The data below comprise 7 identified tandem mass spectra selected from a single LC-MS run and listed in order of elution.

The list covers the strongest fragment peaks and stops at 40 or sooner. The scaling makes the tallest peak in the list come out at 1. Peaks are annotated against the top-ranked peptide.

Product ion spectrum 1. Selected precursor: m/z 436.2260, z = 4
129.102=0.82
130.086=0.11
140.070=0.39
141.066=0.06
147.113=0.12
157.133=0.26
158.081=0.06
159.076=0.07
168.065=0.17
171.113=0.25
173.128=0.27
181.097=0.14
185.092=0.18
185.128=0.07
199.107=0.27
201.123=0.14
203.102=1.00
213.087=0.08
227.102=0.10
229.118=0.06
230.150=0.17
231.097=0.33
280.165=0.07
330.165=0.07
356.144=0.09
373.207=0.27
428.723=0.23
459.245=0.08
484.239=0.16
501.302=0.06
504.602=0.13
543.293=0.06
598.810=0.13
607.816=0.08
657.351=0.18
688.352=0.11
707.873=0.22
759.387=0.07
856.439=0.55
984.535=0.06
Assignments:
147.113,y1
373.207,y3
501.302,y4
759.387,y6
856.439,y7
428.723,y7++
984.535,y8
543.293,y9++
607.816,y10++
657.351,y11++
707.873,y12++
504.602,y13+++
231.097,b2
129.102,y1-H2O
130.086,y1-NH3
598.810,y10-H2O++
213.087,b2-H2O
203.102,a2
171.113,int PT-CO
173.128,int TV-CO
181.097,int PT-H2O
199.107,int PT
201.123,int TV
227.102,int EP
229.118,int VE
230.150,int TK
330.165,int TVE
356.144,int PEE
484.239,int KPEE
Match: TEPTVETKPEEKPEK 0.99

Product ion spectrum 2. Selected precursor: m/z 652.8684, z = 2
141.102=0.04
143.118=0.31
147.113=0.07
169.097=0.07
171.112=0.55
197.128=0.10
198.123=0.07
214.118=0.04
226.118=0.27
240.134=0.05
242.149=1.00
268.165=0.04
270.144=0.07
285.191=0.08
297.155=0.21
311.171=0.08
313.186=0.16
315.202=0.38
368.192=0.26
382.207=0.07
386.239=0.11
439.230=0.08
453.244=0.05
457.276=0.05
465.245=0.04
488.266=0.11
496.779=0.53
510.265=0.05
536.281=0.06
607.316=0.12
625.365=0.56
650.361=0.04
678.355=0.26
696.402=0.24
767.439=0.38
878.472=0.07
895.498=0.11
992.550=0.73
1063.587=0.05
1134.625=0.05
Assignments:
147.113,y1
315.202,y3
386.239,y4
457.276,y5
625.365,y7
696.402,y8
767.439,y9
895.498,y10
992.550,y11
496.779,y11++
1063.587,y12
1134.625,y13
171.112,b2
242.149,b3
313.186,b4
878.472,y10-NH3
488.266,y11-NH3++
143.118,a2
285.191,a4
141.102,int AP-CO
169.097,int AP
198.123,int PQ-CO
214.118,int AAA
226.118,int PQ
240.134,int AAP
297.155,int APQ
311.171,int AAPA
368.192,int AAPQ
465.245,int PQAAP
536.281,int PQAAPA
Match: AVAAPQAAPAAAPAK 0.99

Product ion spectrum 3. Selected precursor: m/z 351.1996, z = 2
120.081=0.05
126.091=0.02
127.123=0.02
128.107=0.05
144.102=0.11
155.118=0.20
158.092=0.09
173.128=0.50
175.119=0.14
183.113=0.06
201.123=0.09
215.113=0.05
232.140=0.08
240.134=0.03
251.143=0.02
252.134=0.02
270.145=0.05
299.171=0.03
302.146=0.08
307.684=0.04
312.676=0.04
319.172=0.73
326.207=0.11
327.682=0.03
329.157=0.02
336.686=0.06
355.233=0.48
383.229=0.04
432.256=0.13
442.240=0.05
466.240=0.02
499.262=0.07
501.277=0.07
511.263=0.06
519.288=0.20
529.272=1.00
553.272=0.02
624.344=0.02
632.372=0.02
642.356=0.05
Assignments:
175.119,y1
232.140,y2
319.172,y3
432.256,y4
519.288,y5
632.372,y6
183.113,b2
270.145,b3
383.229,b4
158.092,y1-NH3
215.113,y2-NH3
302.146,y3-NH3
501.277,y5-H2O
251.143,y5-H2O++
307.684,y6-H2O++
252.134,b3-H2O
155.118,a2
355.233,a4
173.128,int IS-CO
201.123,int IS
Match: S[-18.0106]ISLSGR 0.85

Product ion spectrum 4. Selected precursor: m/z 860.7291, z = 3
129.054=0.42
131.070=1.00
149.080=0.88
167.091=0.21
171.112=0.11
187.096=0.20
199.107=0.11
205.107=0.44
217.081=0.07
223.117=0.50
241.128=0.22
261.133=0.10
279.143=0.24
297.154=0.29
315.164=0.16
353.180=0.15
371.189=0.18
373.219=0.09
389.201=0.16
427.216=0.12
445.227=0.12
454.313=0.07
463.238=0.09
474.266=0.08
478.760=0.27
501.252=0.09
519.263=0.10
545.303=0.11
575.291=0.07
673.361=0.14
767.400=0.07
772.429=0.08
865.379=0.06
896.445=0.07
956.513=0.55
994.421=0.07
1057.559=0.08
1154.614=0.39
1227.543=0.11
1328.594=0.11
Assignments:
373.219,y3
474.266,y4
545.303,y5
673.361,y6
772.429,y7
956.513,y9
478.760,y9++
1057.559,y10
1154.614,y11
454.313,b4
865.379,b7
994.421,b8
767.400,b7-H3PO4
896.445,b8-H3PO4
1227.543,b11-H3PO4
1328.594,b12-H3PO4
297.154,int SVQ-H2O
315.164,int SVQ
371.189,int ATPT
Match: VRVVT[+79.9663]DDETDDTPTPSVQATPTR 0.98

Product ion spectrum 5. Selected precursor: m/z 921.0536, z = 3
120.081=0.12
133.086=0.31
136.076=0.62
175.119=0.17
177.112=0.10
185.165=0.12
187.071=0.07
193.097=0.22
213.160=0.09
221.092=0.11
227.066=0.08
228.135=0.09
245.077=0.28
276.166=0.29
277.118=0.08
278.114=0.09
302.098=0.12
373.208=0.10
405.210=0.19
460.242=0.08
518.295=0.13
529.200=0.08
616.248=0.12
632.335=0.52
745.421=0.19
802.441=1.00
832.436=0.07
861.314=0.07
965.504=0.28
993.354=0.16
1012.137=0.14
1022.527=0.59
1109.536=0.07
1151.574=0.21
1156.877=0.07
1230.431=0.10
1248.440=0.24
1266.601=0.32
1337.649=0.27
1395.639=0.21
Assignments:
175.119,y1
276.166,y2
405.210,y3
518.295,y4
632.335,y5
745.421,y6
802.441,y7
965.504,y8
1022.527,y9
1151.574,y10
1266.601,y11
1395.639,y12
221.092,b2
278.114,b3
993.354,b12
616.248,b9-H2O
1248.440,b15-H2O
193.097,a2
187.071,int AD
227.066,int DE-H2O
228.135,int LN
245.077,int DE
302.098,int DEG
136.076,Y immonium
Match: GYGGGGGGADEDEGSVEDEGYGLNLETR selected as M+1 0.99

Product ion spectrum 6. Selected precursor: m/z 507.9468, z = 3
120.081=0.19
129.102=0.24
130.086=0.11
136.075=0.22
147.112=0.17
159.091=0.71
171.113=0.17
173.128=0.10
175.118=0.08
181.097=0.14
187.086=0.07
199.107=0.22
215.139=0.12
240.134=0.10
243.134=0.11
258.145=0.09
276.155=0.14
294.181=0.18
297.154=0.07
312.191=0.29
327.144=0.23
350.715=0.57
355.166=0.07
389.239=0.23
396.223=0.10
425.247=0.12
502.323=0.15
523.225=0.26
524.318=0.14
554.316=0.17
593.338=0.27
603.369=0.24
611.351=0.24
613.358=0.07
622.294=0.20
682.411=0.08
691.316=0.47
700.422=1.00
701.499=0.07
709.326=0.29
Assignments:
147.112,y1
276.155,y2
389.239,y3
502.323,y4
603.369,y5
700.422,y6
350.715,y6++
523.225,b5
622.294,b6
709.326,b7
355.166,b7++
129.102,y1-H2O
130.086,y1-NH3
258.145,y2-H2O
682.411,y6-H2O
425.247,b5-H3PO4
524.318,b6-H3PO4
611.351,b7-H3PO4
691.316,b7-H2O
171.113,int GL
181.097,int PT-H2O
199.107,int PT
215.139,int TI
243.134,int LE
294.181,int IPT-H2O
312.191,int IPT
554.316,int PTILE
Match: KGS[+79.9663]GLVSIPTILEK 0.95

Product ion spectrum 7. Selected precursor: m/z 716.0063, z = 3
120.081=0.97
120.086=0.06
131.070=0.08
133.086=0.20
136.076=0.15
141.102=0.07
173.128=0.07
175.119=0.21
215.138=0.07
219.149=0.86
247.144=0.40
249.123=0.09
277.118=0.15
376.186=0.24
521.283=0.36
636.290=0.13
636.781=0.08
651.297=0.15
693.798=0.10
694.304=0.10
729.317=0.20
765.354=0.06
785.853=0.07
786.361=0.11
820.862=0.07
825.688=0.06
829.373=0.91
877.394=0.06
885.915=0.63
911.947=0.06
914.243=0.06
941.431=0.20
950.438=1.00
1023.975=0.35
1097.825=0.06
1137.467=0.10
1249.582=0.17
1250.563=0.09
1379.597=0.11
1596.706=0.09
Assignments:
175.119,y1
521.283,y4
765.354,y6
1249.582,y10
693.798,y11++
729.317,y12++
785.853,y13++
829.373,y14++
885.915,y15++
950.438,y16++
1023.975,y17++
247.144,b2
376.186,b3
820.862,y14-NH3++
941.431,y16-H2O++
219.149,a2
249.123,int FE-CO
277.118,int FE
120.081,F immonium
694.304,y11++ M+1
786.361,y13++ M+1
Match: VFEISLADLQQDEDQAFR, carrying a sodium ion in place of a proton (+21.982 Da) at an undetermined site 0.90

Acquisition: Sample from Marchantia polymorpha. The enzyme used for digestion was trypsin. Mass spectrometer: Orbitrap Exploris 480. Fragmentation method: HCD.